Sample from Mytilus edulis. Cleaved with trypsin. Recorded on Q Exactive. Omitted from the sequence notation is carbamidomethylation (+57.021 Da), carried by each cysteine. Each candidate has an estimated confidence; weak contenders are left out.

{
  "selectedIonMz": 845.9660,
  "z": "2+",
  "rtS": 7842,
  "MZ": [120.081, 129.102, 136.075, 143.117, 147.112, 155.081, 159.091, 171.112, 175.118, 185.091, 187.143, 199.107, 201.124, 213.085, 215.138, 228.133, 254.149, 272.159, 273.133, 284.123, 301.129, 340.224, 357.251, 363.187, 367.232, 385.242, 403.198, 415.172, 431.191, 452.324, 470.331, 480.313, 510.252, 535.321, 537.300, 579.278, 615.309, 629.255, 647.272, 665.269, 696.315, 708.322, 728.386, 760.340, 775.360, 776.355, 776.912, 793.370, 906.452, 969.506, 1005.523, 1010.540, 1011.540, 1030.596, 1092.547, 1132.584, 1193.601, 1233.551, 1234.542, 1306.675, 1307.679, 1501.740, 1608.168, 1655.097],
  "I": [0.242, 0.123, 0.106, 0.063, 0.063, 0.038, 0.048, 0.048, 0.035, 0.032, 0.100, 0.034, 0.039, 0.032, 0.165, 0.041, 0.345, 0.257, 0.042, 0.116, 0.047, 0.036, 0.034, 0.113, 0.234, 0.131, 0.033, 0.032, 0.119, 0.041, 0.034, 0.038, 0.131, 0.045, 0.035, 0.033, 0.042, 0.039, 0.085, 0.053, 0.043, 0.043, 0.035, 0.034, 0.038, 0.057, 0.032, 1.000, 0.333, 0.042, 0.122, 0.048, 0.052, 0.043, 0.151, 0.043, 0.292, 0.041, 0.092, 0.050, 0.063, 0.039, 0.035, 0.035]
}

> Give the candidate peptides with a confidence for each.
GLTLLTSVLPGEFSEK (99%)

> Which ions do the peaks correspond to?
imm(F) at 120.081 | y1-H2O at 129.102 | a2 at 143.117 | y1 at 147.112 | internal PG at 155.081 | b2 at 171.112 | internal LT-CO at 187.143 | internal LT at 215.138 | b3-H2O at 254.149 | b3 at 272.159 | internal PGE at 284.123 | a4 at 357.251 | y3 at 363.187 | b4-H2O at 367.232 | b4 at 385.242 | internal PGEF at 431.191 | b5-H2O at 480.313 | y4 at 510.252 | y6 at 696.315 | y7-H2O at 775.360 | y7 at 793.370 | y8 at 906.452 | y9 at 1005.523 | y10 at 1092.547 | y11 at 1193.601 | y12 at 1306.675 | y12 iso1 at 1307.679

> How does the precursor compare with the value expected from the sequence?
The m/z should be 845.9667 in theory, so the error is -0.9 ppm.